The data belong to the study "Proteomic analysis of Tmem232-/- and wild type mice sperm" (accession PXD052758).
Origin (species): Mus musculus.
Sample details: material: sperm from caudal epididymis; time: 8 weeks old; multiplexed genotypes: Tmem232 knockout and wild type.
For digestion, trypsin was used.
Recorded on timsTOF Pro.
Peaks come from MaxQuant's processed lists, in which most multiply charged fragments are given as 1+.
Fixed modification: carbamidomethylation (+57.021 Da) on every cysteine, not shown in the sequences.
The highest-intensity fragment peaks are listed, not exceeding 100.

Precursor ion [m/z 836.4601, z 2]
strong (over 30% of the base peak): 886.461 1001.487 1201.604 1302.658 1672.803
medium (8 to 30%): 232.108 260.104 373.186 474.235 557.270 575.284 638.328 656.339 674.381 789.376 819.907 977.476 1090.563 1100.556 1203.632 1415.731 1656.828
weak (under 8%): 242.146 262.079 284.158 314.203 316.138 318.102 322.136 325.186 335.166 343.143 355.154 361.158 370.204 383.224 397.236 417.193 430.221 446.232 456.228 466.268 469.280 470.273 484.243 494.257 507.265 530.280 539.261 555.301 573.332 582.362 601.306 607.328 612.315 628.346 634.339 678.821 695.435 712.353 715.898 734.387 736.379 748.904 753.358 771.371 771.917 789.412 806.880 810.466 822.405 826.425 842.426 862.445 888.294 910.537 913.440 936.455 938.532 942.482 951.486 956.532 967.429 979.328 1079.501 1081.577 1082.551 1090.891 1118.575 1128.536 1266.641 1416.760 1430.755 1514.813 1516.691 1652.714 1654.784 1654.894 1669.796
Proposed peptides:
* LQQVLLDQQVQFGR (85%)
Mods: none; Molecular formula: C74H122N22O22; Calculated monoisotopic mass: 1670.9104 Da; Bonds covered: 8 of 13; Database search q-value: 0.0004; Measured neutral mass: 1670.906 Da; Cleavage: one end was not made by the enzyme
Peak identities:
ion	m/z
b2	242.146
b3	370.204
b4	469.280
y4	507.265
b5	582.362
b6	695.435
y12++	715.898
y6	734.387
b7	810.466
y7	862.445
b8	938.532
y8	977.476
y9	1090.563
y10	1203.632
y12	1430.755